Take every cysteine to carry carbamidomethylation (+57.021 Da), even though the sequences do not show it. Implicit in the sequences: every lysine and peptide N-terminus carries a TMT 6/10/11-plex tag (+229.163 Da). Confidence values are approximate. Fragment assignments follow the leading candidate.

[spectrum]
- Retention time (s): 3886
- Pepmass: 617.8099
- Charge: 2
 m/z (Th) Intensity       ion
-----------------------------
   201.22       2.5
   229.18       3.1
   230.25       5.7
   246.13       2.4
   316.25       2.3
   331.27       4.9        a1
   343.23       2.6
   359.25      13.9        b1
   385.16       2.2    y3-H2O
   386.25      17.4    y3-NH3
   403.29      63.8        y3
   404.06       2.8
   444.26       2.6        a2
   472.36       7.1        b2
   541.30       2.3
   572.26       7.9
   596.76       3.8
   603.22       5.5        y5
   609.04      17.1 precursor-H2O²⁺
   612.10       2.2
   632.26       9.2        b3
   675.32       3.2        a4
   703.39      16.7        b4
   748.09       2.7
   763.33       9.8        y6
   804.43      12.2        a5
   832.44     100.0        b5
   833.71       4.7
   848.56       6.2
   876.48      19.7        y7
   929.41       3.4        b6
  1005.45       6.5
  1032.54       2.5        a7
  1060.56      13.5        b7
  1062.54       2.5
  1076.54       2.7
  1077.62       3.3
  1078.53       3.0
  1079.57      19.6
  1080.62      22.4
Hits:
1. ELCAEPMR, 99%
Calculated monoisotopic mass: 1233.6049 Da
Precursor error: +0.3 ppm
Matched intensity: 74%
Backbone bonds with an ion: 7 of 7
Protein's organism: Paratrimastix pyriformis
Termini: one end was not made by the enzyme

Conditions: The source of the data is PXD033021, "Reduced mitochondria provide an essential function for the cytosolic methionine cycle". The sample was taken from Paratrimastix pyriformis. Recorded for this sample: material: cells; tmt channels: differential centrifugation subcellular fractions (LOPIT). Digestion enzyme: trypsin. Acquisition details: instrument Orbitrap Fusion, fragmentation CID. Fragments were measured at unit resolution, so match them within 0.5 m/z.